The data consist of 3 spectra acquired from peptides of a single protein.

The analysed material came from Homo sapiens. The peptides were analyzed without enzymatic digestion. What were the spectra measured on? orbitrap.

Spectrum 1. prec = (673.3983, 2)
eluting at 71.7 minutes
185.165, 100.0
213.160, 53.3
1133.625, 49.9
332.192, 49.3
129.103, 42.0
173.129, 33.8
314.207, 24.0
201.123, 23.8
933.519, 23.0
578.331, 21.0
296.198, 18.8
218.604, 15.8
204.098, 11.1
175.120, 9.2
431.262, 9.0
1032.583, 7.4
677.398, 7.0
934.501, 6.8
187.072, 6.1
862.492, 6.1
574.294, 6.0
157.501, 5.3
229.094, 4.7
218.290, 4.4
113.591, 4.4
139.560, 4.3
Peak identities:
  204.098 y2
  332.192 y3
  431.262 y4
  578.331 y5
  677.398 y6
  933.519 y9
  1032.583 y10
  1133.625 y11
  213.160 b2
  314.207 b3
  187.072 y2-17
  296.198 b3-18
  185.165 a2
  173.129 int VT-28
  201.123 int VT
Candidates:
  IVTVANAVFVKNA, probability 99%

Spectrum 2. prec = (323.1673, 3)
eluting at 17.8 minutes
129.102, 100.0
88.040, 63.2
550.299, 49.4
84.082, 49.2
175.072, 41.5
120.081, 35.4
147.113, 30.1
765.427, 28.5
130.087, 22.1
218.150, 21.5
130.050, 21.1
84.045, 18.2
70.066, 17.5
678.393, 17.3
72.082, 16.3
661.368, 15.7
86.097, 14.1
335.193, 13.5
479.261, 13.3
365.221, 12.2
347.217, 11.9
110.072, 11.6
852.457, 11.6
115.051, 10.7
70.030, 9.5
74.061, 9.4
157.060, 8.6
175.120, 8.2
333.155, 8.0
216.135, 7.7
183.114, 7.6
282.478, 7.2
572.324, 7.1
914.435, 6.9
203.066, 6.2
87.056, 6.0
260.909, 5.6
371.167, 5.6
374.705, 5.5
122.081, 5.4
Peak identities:
  147.113 y1
  74.061 y1^2
  218.150 y2
  365.221 y3
  183.114 y3^2
  479.261 y4
  550.299 y5
  678.393 y6
  765.427 y7
  852.457 y8
  203.066 b2
  129.102 y1-18
  130.087 y1-17
  661.368 y6-17
  374.705 y7-17^2
  88.040 a1
  175.072 a2
  216.135 int SK
  333.155 int ANF
  84.082 K-17 immonium
  87.056 N immonium
  120.081 F immonium
Candidates:
  DSSKANFAK, probability 99%

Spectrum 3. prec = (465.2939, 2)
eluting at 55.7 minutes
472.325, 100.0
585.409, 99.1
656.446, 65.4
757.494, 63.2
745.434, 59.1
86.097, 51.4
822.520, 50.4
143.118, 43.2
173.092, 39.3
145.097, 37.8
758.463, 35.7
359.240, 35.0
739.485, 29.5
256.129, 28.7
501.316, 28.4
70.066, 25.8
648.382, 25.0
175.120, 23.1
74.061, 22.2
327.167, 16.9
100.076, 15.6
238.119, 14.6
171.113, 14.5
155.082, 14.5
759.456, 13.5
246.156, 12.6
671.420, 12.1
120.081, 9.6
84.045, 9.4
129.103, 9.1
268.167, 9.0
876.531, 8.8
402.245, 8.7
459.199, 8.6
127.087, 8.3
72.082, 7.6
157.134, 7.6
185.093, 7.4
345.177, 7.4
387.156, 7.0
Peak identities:
  175.120 y1
  246.156 y2
  359.240 y3
  472.325 y4
  585.409 y5
  656.446 y6
  757.494 y7
  173.092 b2
  345.177 b4
  739.485 y7-18
  155.082 b2-18
  256.129 b3-18
  327.167 b4-18
  145.097 a2
  74.061 T immonium
  86.097 L/I immonium
Candidates:
  ATTAILIAR, probability 99%

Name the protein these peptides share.
Glia-derived nexin (SERPINE2, P07093).

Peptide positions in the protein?
IVTVANAVFVKNA (107-119), DSSKANFAK (318-326), ATTAILIAR (357-365).

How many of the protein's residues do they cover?
8% coverage, from 31 of 398 residues.